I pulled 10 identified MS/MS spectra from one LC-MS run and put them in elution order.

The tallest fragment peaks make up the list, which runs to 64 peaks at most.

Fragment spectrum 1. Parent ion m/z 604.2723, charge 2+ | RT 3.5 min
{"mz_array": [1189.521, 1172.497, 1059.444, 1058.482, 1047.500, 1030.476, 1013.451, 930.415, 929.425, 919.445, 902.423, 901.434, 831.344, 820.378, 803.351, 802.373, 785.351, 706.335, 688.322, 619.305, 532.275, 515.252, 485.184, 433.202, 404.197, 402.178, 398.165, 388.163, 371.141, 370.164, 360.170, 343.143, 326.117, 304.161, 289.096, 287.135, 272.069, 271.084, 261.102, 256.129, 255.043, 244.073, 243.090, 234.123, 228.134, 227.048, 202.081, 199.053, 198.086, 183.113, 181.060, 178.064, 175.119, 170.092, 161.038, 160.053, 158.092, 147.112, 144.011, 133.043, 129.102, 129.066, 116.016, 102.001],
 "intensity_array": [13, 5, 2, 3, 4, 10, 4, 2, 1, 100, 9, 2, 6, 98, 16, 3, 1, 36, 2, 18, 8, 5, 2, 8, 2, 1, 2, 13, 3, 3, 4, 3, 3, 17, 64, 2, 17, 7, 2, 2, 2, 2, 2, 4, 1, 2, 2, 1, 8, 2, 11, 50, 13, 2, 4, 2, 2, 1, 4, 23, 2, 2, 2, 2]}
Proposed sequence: C(+57.02)QVNSSVEER (0.99)
Matched intensity: 75%
Neutral mass: 1206.530 Da
Labelled peaks: 133.043 = a1, 158.092 = y1-NH3, 175.119 = y1, 202.081 = int(NS), 228.134 = int(QV), 261.102 = a2, 271.084 = b2-H2O, 272.069 = b2-NH3, 287.135 = y2-NH3, 289.096 = b2, 304.161 = y2, 360.170 = a3, 371.141 = b3-NH3, 388.163 = b3, 402.178 = y7-NH3 2+, 433.202 = y3, 485.184 = b4-NH3, 532.275 = y4, 619.305 = y5, 688.322 = y6-H2O, 706.335 = y6, 802.373 = y7-H2O, 803.351 = y7-NH3, 820.378 = y7, 901.434 = y8-H2O, 902.423 = y8-NH3, 919.445 = y8, 1030.476 = y9-NH3, 1047.500 = y9

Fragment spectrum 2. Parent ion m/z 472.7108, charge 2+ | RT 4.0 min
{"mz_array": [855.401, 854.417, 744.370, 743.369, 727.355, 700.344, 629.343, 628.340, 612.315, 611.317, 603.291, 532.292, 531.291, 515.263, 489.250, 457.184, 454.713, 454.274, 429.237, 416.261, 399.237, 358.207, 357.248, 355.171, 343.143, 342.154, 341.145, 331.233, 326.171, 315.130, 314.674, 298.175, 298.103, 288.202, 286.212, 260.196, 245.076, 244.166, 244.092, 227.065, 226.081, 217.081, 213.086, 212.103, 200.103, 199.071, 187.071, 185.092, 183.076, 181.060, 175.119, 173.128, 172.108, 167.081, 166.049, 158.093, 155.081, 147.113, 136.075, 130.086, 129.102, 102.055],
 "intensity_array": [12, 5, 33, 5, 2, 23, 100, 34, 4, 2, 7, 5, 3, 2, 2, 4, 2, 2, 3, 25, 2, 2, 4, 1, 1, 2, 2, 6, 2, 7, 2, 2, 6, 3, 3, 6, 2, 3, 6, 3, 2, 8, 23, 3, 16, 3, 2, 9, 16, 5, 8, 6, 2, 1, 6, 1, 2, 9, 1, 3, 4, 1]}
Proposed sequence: DEPNMNPK (0.90)
Matched intensity: 14%
Neutral mass: 943.407 Da
Labelled peaks: 102.055 = Imm-E, 129.102 = y1-H2O, 130.086 = y1-NH3, 147.113 = y1, 217.081 = a2, 227.065 = b2-H2O, 244.166 = y2, 245.076 = b2, 358.207 = y3, 489.250 = y4, 603.291 = y5, 700.344 = y6

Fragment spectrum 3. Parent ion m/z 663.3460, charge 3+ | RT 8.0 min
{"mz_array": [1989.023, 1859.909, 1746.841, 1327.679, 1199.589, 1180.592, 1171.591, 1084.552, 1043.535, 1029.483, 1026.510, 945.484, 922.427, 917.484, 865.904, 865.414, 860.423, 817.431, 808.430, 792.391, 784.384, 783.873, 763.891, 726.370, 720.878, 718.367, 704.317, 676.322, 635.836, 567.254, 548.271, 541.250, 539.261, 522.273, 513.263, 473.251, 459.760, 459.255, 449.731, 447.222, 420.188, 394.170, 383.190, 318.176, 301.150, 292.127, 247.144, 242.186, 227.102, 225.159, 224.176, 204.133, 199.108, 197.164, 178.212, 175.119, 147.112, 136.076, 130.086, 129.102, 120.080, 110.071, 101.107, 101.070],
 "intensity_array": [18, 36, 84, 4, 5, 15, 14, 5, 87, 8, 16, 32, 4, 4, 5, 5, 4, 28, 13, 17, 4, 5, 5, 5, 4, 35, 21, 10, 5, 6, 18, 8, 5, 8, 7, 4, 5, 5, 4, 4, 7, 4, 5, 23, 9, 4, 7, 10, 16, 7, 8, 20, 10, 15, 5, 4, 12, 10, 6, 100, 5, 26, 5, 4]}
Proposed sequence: KLYGAQFHPEVGLTENGK (0.99)
Matched intensity: 82%
Neutral mass: 1987.016 Da
Labelled peaks: 101.070 = Imm-Q, 101.107 = a1, 110.071 = Imm-H, 120.080 = Imm-F, 129.102 = y1-H2O, 130.086 = y1-NH3, 136.076 = Imm-Y, 147.112 = y1, 199.108 = int(PE-CO), 204.133 = y2, 224.176 = b2-H2O, 225.159 = b2-NH3, 227.102 = int(PE), 242.186 = b2, 292.127 = int(YGA), 301.150 = y3-NH3, 318.176 = y3, 383.190 = int(PEVG), 420.188 = int(YGAQ), 447.222 = y4, 473.251 = b8 2+, 513.263 = b9-NH3 2+, 522.273 = y10 2+, 548.271 = y5, 635.836 = b11 2+, 718.367 = y7, 720.878 = b13 2+, 763.891 = y14 2+, 783.873 = y15-NH3 2+, 792.391 = y15 2+, 808.430 = b7, 817.431 = y8, 865.414 = y16-NH3 2+, 945.484 = b8, 1026.510 = y10-NH3, 1043.535 = y10, 1171.591 = b10, 1180.592 = y11, 1327.679 = b12, 1746.841 = y16, 1859.909 = y17

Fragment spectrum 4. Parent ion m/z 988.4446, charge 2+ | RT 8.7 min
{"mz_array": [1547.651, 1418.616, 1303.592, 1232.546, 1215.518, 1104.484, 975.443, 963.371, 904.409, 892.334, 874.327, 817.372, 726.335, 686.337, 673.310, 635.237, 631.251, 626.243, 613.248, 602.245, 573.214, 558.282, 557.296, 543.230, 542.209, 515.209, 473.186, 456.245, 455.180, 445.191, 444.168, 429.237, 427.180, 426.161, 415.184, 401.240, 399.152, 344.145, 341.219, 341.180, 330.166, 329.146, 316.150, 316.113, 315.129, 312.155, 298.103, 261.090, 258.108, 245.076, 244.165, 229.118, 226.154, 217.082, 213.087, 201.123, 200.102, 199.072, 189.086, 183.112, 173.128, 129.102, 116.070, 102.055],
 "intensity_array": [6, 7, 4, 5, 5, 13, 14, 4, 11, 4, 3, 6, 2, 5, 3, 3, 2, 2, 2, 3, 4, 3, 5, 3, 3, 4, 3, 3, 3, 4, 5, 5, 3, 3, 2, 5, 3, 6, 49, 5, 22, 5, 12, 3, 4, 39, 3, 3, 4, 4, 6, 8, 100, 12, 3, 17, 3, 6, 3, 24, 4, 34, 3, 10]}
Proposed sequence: LSEVDEAQESTMEADPKP (0.98)
Matched intensity: 76%
Neutral mass: 1974.875 Da
Labelled peaks: 102.055 = Imm-E, 116.070 = y1, 173.128 = a2, 183.112 = b2-H2O, 189.086 = int(ST), 199.072 = int(SE-H2O), 200.102 = int(AQ), 201.123 = b2, 213.087 = int(DP), 217.082 = int(SE), 226.154 = y2-H2O, 229.118 = int(EV), 244.165 = y2, 245.076 = int(DE), 258.108 = int(QE), 261.090 = int(ME), 298.103 = int(DEA-H2O), 312.155 = b3-H2O, 316.113 = int(DEA), 316.150 = int(SEV), 329.146 = int(EAQ), 330.166 = b3, 341.180 = int(DPK), 341.219 = y3, 344.145 = int(EVD), 401.240 = a4, 415.184 = int(VDEA), 429.237 = b4, 456.245 = y4, 473.186 = int(EVDE), 673.310 = b6, 726.335 = b7-H2O, 975.443 = y9, 1104.484 = y10, 1215.518 = y11-NH3, 1232.546 = y11, 1303.592 = y12, 1547.651 = y14

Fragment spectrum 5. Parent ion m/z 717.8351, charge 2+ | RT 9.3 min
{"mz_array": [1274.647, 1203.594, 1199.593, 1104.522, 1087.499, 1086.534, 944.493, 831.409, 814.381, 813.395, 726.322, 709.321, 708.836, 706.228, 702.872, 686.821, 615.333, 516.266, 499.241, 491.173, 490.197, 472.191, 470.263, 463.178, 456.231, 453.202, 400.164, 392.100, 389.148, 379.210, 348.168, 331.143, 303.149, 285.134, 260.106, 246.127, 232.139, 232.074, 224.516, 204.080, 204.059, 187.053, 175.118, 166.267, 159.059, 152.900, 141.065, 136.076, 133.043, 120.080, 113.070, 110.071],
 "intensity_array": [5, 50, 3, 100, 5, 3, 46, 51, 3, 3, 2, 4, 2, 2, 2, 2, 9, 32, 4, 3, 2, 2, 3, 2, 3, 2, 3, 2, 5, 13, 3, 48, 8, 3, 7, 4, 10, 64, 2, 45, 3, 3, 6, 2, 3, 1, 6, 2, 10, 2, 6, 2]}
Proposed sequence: C(+57.02)AVC(+57.02)LDTVHFGR (0.99)
Matched intensity: 88%
Neutral mass: 1433.656 Da
Labelled peaks: 110.071 = Imm-H, 120.080 = Imm-F, 133.043 = a1, 175.118 = y1, 204.080 = a2, 232.074 = b2, 232.139 = y2, 260.106 = int(VC(+57.02)), 285.134 = int(HF), 303.149 = a3, 331.143 = b3, 379.210 = y3, 389.148 = int(C(+57.02)LD), 463.178 = a4, 490.197 = int(C(+57.02)LDT), 491.173 = b4, 499.241 = y4-NH3, 516.266 = y4, 615.333 = y5, 709.321 = prec-NH3 2+, 813.395 = y7-H2O, 814.381 = y7-NH3, 831.409 = y7, 944.493 = y8, 1087.499 = y9-NH3, 1104.522 = y9, 1203.594 = y10

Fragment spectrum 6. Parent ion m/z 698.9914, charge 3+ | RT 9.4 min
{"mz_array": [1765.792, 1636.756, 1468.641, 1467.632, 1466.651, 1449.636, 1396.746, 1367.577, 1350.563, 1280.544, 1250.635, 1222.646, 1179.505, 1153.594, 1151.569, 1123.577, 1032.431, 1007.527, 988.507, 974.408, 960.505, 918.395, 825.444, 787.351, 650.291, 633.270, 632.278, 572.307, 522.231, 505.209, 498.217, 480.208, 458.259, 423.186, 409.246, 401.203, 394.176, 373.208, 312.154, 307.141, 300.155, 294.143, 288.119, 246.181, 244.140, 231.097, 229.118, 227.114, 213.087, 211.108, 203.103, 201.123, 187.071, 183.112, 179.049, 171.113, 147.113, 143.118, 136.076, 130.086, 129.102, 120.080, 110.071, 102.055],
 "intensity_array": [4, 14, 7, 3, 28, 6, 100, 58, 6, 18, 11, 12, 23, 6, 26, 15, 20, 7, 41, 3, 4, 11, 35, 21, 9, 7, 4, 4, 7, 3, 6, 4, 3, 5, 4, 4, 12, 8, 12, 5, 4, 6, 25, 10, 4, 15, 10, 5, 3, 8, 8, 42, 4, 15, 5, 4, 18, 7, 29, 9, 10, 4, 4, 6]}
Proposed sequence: EVTEGIVSTFNMHQQSC(+57.02)K (0.99)
Matched intensity: 55%
Neutral mass: 2093.952 Da
Labelled peaks: 102.055 = a1, 110.071 = Imm-H, 120.080 = Imm-F, 129.102 = y1-H2O, 130.086 = y1-NH3, 143.118 = int(GI-CO), 147.113 = y1, 171.113 = int(GI), 187.071 = int(EG), 201.123 = a2, 203.103 = int(TE-CO), 211.108 = b2-H2O, 213.087 = int(TE-H2O), 229.118 = b2, 231.097 = int(TE), 288.119 = int(TEG), 300.155 = int(EGI), 307.141 = y2, 312.154 = b3-H2O, 394.176 = y3, 401.203 = int(TEGI), 498.217 = b5-H2O, 505.209 = y4-NH3, 522.231 = y4, 632.278 = y5-H2O, 633.270 = y5-NH3, 650.291 = y5, 787.351 = y6, 918.395 = y7, 1032.431 = y8, 1179.505 = y9, 1280.544 = y10, 1350.563 = y11-NH3, 1367.577 = y11, 1449.636 = y12-NH3, 1466.651 = y12, 1636.756 = y14, 1765.792 = y15

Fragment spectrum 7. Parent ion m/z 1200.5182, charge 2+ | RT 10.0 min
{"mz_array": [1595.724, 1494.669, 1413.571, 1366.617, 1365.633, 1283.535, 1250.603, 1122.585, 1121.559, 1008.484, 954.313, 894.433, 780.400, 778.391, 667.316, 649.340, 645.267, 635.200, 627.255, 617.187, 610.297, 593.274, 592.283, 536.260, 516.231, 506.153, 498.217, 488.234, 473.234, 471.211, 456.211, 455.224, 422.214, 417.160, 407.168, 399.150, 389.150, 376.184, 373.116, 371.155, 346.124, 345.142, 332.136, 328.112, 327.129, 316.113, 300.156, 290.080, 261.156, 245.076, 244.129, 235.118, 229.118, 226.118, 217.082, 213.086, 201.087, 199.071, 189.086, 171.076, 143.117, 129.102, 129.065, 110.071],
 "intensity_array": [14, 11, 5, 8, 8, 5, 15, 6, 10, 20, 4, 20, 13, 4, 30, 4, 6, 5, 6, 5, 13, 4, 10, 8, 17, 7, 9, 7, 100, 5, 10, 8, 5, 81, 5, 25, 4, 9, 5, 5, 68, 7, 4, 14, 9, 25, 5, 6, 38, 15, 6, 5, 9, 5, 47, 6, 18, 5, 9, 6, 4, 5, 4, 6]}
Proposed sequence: TDEAVEC(+57.02)TEDELNNLGHPDNK (0.99)
Matched intensity: 89%
Neutral mass: 2399.022 Da
Labelled peaks: 110.071 = Imm-H, 129.102 = y1-H2O, 189.086 = a2, 199.071 = b2-H2O, 201.087 = int(EA), 213.086 = int(PD), 217.082 = b2, 229.118 = int(VE), 235.118 = int(HP), 244.129 = y2-NH3, 245.076 = int(DE), 261.156 = y2, 290.080 = int(EC(+57.02)), 300.156 = int(EAV), 316.113 = int(DEA), 327.129 = int(PDN), 328.112 = b3-H2O, 346.124 = b3, 376.184 = y3, 389.150 = int(VEC(+57.02)), 399.150 = b4-H2O, 407.168 = int(GHPD), 417.160 = b4, 422.214 = int(NLGH), 455.224 = y4-H2O, 456.211 = y4-NH3, 473.234 = y4, 488.234 = a5, 498.217 = b5-H2O, 506.153 = int(C(+57.02)TED), 516.231 = b5, 592.283 = y5-H2O, 593.274 = y5-NH3, 610.297 = y5, 627.255 = b6-H2O, 645.267 = b6, 667.316 = y6, 780.400 = y7, 894.433 = y8, 1008.484 = y9, 1121.559 = y10, 1250.603 = y11, 1365.633 = y12, 1494.669 = y13, 1595.724 = y14

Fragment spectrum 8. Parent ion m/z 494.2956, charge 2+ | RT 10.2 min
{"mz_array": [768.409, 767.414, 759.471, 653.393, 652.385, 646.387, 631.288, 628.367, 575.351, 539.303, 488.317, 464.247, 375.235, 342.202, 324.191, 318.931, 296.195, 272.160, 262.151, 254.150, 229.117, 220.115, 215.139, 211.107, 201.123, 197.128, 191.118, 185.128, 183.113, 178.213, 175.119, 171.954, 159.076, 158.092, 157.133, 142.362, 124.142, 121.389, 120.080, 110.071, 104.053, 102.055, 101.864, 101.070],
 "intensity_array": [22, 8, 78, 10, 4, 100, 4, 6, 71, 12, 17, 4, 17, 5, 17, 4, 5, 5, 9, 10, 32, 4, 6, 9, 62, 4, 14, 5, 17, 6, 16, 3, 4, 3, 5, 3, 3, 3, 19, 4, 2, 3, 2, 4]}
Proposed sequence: EVIASIISR (0.99)
Matched intensity: 73%
Neutral mass: 986.577 Da
Labelled peaks: 102.055 = a1, 157.133 = int(IA-CO), 158.092 = y1-NH3, 159.076 = int(AS), 175.119 = y1, 185.128 = int(IA), 201.123 = a2, 211.107 = b2-H2O, 229.117 = b2, 254.150 = int(IAS-H2O), 262.151 = y2, 272.160 = int(IAS), 324.191 = b3-H2O, 342.202 = b3, 375.235 = y3, 488.317 = y4, 575.351 = y5, 646.387 = y6, 759.471 = y7

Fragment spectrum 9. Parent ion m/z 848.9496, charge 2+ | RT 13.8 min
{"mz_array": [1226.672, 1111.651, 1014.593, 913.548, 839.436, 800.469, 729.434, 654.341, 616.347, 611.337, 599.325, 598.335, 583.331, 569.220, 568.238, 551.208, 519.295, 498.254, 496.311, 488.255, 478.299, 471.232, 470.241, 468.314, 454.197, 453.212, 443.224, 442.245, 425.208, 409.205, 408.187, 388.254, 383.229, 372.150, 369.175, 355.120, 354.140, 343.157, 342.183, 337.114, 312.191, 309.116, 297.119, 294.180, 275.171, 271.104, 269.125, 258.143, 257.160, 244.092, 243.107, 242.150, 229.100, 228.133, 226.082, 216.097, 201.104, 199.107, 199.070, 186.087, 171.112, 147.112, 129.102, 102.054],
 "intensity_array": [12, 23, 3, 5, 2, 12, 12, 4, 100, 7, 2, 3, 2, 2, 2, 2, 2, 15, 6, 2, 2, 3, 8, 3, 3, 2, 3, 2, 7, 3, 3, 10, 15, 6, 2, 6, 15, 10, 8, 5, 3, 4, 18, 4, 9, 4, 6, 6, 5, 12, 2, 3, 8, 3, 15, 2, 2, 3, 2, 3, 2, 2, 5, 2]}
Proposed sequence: ENAGVDPTLAIPMIQK (0.99)
Matched intensity: 82%
Neutral mass: 1695.885 Da
Labelled peaks: 102.054 = a1, 129.102 = y1-H2O, 147.112 = y1, 171.112 = int(PT-CO), 186.087 = int(NA), 199.107 = int(PT), 201.104 = int(PM-CO), 216.097 = a2, 226.082 = b2-H2O, 228.133 = int(AGV), 229.100 = int(PM), 242.150 = int(IQ), 243.107 = int(NAG), 244.092 = b2, 257.160 = y2-H2O, 258.143 = y2-NH3, 275.171 = y2, 294.180 = int(PTL-H2O), 297.119 = b3-H2O, 312.191 = int(PTL), 342.183 = int(IPM), 343.157 = int(AGVD), 354.140 = b4-H2O, 355.120 = b4-NH3, 369.175 = int(GVDP), 372.150 = b4, 383.229 = int(PTLA), 388.254 = y3, 453.212 = b5-H2O, 454.197 = b5-NH3, 470.241 = int(PMIQ), 496.311 = int(PTLAI), 519.295 = y4, 568.238 = b6-H2O, 569.220 = b6-NH3, 599.325 = y5-NH3, 616.347 = y5, 729.434 = y6, 800.469 = y7, 913.548 = y8, 1014.593 = y9, 1111.651 = y10, 1226.672 = y11

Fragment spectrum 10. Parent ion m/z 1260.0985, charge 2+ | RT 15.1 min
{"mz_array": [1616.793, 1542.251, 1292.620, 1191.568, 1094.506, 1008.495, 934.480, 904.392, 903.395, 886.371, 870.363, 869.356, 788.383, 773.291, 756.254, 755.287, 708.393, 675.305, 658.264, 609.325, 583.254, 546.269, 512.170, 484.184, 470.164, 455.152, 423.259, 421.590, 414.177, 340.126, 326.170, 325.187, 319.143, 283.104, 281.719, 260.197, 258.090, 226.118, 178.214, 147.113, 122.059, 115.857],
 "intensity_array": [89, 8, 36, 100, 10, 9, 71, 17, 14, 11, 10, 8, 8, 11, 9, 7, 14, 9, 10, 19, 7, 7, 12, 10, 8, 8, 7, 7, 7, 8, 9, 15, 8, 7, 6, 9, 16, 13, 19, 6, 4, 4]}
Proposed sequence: DGGQNGFNIPQVTPC(+57.02)PEVGEYLK (0.90)
Matched intensity: 76%
Neutral mass: 2518.182 Da
Labelled peaks: 147.113 = y1, 226.118 = int(PQ), 258.090 = int(PC(+57.02)), 260.197 = y2, 325.187 = int(NIP), 326.170 = int(PEV), 340.126 = b4-H2O, 423.259 = y3, 455.152 = b5-NH3, 484.184 = int(PC(+57.02)PE), 512.170 = b6-NH3, 583.254 = int(PC(+57.02)PEV), 609.325 = y5, 658.264 = b7-H2O, 708.393 = y6, 773.291 = b8-NH3, 886.371 = b9-NH3, 903.395 = b9, 934.480 = y8, 1094.506 = y9, 1191.568 = y10, 1292.620 = y11, 1616.793 = y14

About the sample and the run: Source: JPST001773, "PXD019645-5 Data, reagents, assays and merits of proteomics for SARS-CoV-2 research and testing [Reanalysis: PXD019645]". The digesting enzyme was trypsin. The data come from Orbitrap Fusion Lumos.